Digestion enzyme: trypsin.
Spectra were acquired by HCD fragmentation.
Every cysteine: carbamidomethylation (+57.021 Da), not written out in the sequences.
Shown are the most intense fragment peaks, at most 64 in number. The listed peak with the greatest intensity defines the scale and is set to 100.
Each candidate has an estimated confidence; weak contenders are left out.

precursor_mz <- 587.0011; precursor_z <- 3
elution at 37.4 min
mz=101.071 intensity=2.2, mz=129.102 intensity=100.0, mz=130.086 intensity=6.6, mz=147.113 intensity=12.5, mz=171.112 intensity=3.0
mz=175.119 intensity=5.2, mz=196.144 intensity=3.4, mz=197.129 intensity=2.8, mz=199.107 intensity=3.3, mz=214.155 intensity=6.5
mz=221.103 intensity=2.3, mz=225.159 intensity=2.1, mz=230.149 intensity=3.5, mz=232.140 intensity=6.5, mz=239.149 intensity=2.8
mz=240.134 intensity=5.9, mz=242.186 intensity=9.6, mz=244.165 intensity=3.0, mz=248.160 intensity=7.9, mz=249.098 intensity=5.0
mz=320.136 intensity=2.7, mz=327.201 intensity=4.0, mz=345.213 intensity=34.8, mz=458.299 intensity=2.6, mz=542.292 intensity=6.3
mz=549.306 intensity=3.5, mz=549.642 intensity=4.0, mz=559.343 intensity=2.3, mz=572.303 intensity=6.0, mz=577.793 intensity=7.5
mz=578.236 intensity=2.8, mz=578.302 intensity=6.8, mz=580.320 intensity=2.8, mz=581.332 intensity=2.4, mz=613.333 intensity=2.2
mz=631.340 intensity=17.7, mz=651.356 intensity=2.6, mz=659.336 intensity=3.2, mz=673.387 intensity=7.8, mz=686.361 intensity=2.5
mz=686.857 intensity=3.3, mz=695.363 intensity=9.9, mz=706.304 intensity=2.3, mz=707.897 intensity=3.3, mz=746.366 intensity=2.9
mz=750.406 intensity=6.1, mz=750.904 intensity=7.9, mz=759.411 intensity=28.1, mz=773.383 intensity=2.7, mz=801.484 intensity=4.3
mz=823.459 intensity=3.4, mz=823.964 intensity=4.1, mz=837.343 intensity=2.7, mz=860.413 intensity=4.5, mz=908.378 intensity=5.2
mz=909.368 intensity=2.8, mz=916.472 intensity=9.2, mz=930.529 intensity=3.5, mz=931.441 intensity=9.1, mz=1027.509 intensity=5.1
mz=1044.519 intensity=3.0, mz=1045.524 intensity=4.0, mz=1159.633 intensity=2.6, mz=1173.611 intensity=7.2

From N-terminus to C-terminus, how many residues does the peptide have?
Residue count: 15.

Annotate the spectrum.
{"147.11": "y1 +K", "248.16": "y2 +T", "345.21": "y3 +P", "458.30": "y4 +L", "559.34": "y5 +T", "673.39": "y6 +N", "801.48": "y7 +K", "930.53": "y8 +E", "1159.63": "y10 +TQ", "580.32": "y10^2", "695.36": "y12^2 +TE", "759.41": "y13^2 +K", "823.46": "y14^2 +K", "549.31": "y14^3", "242.19": "b2 +LK", "651.36": "b11^2", "707.90": "b12^2 +L", "129.10": "y1-H2O", "130.09": "y1-NH3", "230.15": "y2-H2O", "327.20": "y3-H2O", "686.36": "y12-H2O^2", "686.86": "y12-NH3^2", "750.41": "y13-H2O^2", "750.90": "y13-NH3^2", "225.16": "b2-NH3", "581.33": "p-NH3^3", "101.07": "Q immonium", "549.64": "y14^3 iso1", "823.96": "y14^2 iso1"}

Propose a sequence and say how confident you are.
LKKTETQEKNTLPTK
Match confidence: 99%
Another precursor seems to contribute: QIASNSPGSSPK (2+, m/z 586.80): y2 244.17, y6 572.30, y7 659.34, y8 773.38, y9 860.41, y10 931.44